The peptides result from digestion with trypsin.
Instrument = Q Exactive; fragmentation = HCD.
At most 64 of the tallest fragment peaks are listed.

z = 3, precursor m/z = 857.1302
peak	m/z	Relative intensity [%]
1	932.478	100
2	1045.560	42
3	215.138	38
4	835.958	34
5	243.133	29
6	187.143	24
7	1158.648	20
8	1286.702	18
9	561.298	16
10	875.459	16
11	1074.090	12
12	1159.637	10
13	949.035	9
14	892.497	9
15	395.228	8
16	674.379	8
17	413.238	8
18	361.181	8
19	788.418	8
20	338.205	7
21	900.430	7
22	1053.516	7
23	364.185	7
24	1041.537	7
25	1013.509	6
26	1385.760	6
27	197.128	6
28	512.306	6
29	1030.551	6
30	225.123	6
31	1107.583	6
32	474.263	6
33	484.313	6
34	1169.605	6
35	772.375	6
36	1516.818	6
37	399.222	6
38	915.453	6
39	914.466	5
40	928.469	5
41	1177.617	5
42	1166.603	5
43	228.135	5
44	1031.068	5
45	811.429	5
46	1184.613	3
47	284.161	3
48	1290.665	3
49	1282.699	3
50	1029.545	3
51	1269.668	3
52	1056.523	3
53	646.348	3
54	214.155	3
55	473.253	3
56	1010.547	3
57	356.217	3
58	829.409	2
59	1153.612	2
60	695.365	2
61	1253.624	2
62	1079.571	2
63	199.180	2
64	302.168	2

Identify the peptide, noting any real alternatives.
EIIGVGNQK[+114.0429]MVQLLGSNLSLGER (0.99)

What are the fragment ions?
215.138,a2+
225.123,b2-H2O+
228.135,internal-VQ
243.133,b2+
338.205,b3-H2O+
356.217,b3+
361.181,y3+
395.228,b4-H2O+
413.238,b4+
473.253,internal-K[+114.0429]MV
474.263,y4+
484.313,a5+
512.306,b5+
561.298,y5+
674.379,y6+
788.418,y7+
811.429,b8+
875.459,y8+
914.466,y9-H2O+
915.453,y9-NH3+
932.478,y9+
1029.545,y18++
1045.560,y10+
1107.583,y20++
1158.648,y11+
1166.603,b10-H2O+
1184.613,b10+
1269.668,y12-NH3+
1286.702,y12+
1385.760,y13+
1516.818,y14+